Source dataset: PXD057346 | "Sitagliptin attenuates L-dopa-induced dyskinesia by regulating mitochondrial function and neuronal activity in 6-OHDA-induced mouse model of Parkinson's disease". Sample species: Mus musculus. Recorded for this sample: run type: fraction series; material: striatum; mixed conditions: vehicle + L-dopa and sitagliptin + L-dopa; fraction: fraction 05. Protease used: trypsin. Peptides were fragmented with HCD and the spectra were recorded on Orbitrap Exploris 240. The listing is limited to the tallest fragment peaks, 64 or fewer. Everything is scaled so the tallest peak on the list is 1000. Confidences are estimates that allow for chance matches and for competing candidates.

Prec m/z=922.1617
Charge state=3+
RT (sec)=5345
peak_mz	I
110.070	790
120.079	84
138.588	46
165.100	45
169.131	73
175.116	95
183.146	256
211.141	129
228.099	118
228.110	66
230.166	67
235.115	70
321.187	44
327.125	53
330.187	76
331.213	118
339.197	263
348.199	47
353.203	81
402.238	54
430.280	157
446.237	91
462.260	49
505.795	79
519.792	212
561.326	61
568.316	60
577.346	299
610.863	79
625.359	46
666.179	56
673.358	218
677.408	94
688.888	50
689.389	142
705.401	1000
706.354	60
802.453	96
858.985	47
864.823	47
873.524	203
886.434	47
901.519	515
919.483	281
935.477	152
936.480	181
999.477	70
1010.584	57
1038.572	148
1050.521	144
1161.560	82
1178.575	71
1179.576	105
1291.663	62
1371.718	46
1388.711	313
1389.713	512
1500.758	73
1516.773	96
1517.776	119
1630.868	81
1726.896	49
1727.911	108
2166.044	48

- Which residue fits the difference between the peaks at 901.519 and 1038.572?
  They sit 137.053 apart, and that matches histidine (H) (residue mass 137.059).

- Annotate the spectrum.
  Imm-H	110.07
Imm-F	120.08
y1	175.12
int PI-CO	183.15
int PI	211.14
whole tag	230.17
int HP	235.12
b1	331.21
int PIQ	339.20
int HPI	348.20
y3	402.24
b2	430.28
b7++	519.79
b8++	568.32
b3	577.35
a4	677.41
b10++	688.89
b4	705.40
b5	802.45
a6	873.52
b6	901.52
y8	919.48
a7	1010.58
b7	1038.57
y9	1050.52
y10-NH3	1161.56
y10	1178.58
y11	1291.66
y12	1388.71
y12 iso1	1389.71
y13	1516.77
y13 iso1	1517.78
y15	1726.90

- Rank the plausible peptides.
  (+229.16)-TVFQPVHPIQPIQMPAFTTVQR
Certainty: firm, 99%

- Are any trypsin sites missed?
  Count: 0.

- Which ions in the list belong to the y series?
  y1, y3, y8, y9, y10, y11, y12, y13 and y15.

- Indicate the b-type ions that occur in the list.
  b1, b2, b3, b4, b5, b6, b7, b8 and b10.